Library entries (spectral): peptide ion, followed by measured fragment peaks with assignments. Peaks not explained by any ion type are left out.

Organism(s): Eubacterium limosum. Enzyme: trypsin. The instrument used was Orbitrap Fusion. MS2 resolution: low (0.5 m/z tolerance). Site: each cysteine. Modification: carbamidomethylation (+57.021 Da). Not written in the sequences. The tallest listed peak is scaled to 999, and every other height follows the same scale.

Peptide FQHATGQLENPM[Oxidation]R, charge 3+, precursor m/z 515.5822
388.28|157 [y6^2+],
419.10|290 [y3],
420.21|53 [y3 M+1],
433.44|234 [b8-H2O^2+],
442.31|265 [b8^2+],
480.69|999 [y8^2+],
484.28|57 [b4],
497.77|392 [b9-H2O^2+],
506.68|490 [b9^2+],
509.65|398 [precursor-H2O^3+],
533.23|503 [y4],
534.21|119 [y4 M+1],
563.84|301 [b10^2+],
662.30|209 [y5],
663.33|103 [y5 M+1],
770.36|165 [b7],
771.27|61 [b7 M+1],
775.37|66 [y6],
883.39|52 [b8]
Confidence: confident